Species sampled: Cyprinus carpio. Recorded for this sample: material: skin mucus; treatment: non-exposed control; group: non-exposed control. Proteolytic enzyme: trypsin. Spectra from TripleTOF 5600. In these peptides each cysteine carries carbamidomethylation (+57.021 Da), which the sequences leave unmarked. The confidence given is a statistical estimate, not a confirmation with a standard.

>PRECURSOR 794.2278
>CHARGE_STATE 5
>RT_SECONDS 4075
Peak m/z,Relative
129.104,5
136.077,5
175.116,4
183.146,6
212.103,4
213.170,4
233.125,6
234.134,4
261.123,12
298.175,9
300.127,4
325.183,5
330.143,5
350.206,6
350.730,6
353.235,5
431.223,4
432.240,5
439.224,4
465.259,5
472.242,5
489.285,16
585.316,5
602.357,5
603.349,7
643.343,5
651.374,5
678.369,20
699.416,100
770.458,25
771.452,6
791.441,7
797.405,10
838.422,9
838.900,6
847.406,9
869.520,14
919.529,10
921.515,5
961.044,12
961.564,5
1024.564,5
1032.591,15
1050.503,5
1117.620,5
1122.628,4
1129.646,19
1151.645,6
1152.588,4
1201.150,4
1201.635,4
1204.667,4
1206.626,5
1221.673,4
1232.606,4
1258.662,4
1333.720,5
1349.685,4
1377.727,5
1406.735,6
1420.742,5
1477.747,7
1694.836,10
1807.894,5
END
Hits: {"ITTLGSSHGVHSTVQSEILQPVQNPNLPYVAPISGGLR": "90%"}
Intensity explained: 48% | Cleavages seen: 10 of 37 | Protein: Uncharacterized protein lgals4 isoform X3 (lgals4, A0A9R0BDJ3) | Species: Cyprinus carpio | Stretches of unproven order: I1-H8, G9-V14, Q15-L27, S34-L37
Explained peaks: 136.077 (imm Y); 175.116 (y1); 212.103 (int NP); 261.123 (int PY); 298.175 (b3-H2O); 350.206 (y7++); 472.242 (y5-NH3); 489.285 (y5); 602.357 (y6); 699.416 (y7); 770.458 (y8); 797.405 (b8); 869.520 (y9); 1032.591 (y10); 1129.646 (y11); 1377.727 (b14)